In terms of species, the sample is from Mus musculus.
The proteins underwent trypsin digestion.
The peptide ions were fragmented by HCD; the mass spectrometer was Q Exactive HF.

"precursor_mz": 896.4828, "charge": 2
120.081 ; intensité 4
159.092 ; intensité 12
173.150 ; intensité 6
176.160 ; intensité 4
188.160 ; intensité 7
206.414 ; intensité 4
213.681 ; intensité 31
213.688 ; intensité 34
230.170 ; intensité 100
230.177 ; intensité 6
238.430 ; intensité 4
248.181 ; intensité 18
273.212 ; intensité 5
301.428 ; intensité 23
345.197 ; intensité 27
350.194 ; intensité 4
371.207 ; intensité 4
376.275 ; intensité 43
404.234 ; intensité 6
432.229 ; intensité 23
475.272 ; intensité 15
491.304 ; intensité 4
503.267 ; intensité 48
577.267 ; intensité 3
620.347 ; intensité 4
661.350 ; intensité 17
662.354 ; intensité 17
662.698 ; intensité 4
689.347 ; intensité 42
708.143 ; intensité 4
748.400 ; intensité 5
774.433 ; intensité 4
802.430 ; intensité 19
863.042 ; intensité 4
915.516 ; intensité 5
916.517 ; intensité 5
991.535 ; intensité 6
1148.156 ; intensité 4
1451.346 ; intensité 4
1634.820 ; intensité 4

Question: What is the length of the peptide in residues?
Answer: It has 11 residues.

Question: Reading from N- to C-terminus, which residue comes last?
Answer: Lysine, written K.

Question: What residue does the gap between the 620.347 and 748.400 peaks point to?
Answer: The separation is 128.053, consistent with glutamine (Q) at residue mass 128.059.

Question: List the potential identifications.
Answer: (+229.16)-DSAWILEQEDK(+229.16)
Assignment confidence: very high, 99%

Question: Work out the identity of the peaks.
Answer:
y(1) 376.275
y(2) 491.304
y(3) 620.347
y(4) 748.400
b(1) 345.197
b(2) 432.229
b(3) 503.267
b(4) 689.347
b(5) 802.430
b(6) 915.516
a(2) 404.234
a(3) 475.272
a(4) 661.350
a(5) 774.433
internal AWI 371.207
imm(W) 159.092
tag ion 230.170
b(6) isotope 916.517

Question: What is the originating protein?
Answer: Poly(A) RNA polymerase, mitochondrial (Mtpap, Q9D0D3), residues 507 to 517.

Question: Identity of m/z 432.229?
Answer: m/z 432.229 is b(2): the first 2 residues (DS), charge 1+.

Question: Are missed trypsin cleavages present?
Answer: None.